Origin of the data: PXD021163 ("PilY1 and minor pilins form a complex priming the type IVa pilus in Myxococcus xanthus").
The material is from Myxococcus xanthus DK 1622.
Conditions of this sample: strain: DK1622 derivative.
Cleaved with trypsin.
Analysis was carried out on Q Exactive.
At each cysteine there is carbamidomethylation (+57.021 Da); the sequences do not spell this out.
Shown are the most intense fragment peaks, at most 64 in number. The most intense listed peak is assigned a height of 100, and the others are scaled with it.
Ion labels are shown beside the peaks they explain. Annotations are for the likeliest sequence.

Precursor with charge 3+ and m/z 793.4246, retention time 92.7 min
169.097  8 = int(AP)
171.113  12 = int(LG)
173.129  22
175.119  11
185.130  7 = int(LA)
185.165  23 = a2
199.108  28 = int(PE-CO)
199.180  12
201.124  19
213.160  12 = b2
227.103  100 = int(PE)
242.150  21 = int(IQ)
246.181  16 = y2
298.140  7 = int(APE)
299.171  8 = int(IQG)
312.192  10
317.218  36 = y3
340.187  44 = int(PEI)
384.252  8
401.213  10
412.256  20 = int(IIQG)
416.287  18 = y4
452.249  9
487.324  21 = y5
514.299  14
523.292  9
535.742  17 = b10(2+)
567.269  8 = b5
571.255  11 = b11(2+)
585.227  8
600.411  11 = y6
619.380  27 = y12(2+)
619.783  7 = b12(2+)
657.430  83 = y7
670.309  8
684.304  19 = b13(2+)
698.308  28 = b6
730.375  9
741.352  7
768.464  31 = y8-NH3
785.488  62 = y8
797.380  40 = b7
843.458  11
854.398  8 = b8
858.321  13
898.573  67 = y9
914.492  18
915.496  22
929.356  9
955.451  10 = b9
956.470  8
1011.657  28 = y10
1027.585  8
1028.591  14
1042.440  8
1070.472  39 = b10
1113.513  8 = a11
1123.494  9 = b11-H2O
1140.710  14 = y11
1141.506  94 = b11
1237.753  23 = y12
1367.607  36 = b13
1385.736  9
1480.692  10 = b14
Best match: VLGCHMVGTDAPEIIQGLAVAVK [very high]
Modifications: only the fixed ones | Molecular formula: C104H176N28O31S2 | Monoisotopic mass: 2377.2498 Da | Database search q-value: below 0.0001 | From protein: Glutathione reductase (gor, Q1D9Y5) | Precursor neutral mass: 2377.252 Da